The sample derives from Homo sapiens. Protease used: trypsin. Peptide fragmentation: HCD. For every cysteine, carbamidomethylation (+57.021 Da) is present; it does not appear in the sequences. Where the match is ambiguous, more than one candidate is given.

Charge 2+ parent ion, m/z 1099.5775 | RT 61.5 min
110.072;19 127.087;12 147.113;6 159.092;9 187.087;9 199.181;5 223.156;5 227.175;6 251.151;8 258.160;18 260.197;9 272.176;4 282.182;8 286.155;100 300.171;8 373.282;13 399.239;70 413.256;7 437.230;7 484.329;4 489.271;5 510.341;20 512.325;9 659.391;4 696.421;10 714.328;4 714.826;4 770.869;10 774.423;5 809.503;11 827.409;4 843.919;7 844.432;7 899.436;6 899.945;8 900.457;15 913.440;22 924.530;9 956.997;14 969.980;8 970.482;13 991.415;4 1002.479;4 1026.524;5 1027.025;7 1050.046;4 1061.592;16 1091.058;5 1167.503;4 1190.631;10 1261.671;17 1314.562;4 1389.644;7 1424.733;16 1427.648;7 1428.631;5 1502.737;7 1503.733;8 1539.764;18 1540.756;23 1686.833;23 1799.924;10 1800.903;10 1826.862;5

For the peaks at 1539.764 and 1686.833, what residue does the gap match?
gap=147.069; residue=phenylalanine (F); residue mass=147.068

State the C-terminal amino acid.
Lysine, K.

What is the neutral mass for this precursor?
Applying (m/z − 1.00728) × 2 yields 2197.140 Da.

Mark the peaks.
immonium H = 110.07, y1 = 147.11, immonium W = 159.09, internal-LL-CO = 199.18, internal-HI-CO = 223.16, internal-LL = 227.18, internal-HI = 251.15, a2 = 258.16, y2 = 260.20, internal-WL-CO = 272.18, b2 = 286.16, internal-WL = 300.17, y3 = 373.28, b3 = 399.24, internal-WLL = 413.26, internal-LWH = 437.23, a4 = 484.33, internal-LLFD = 489.27, y4 = 510.34, b4 = 512.33, b5 = 659.39, y5 = 696.42, b6 = 774.42, y6 = 809.50, y13^2 = 843.92, y14^2 = 900.46, b14^2 = 913.44, y7 = 924.53, y15^2 = 957.00, b15^2 = 969.98, b15^2 13C = 970.48, b16^2 = 1026.52, b16^2 13C = 1027.03, y16^2 = 1050.05, y8 = 1061.59, precursor-NH3^2 = 1091.06, y9 = 1190.63, y10 = 1261.67, b11 = 1389.64, y11 = 1424.73, b12 = 1502.74, b12 13C = 1503.73, y12 = 1539.76, y12 13C = 1540.76, y13 = 1686.83, y14 = 1799.92

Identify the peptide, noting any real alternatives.
VWLLFDYAEHDLWHIIK, probability 0.99

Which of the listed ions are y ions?
y1, y2, y3, y4, y5, y6, y7, y8, y9, y10, y11, y12, y13, y14, y15 and y16.

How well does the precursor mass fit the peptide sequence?
theoretical_mz=1099.5753; error=+2.0 ppm.

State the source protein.
Cyclin-dependent kinase 8 (CDK8, P49336), residues 93 to 109; it is shared, with other genes numbering 1.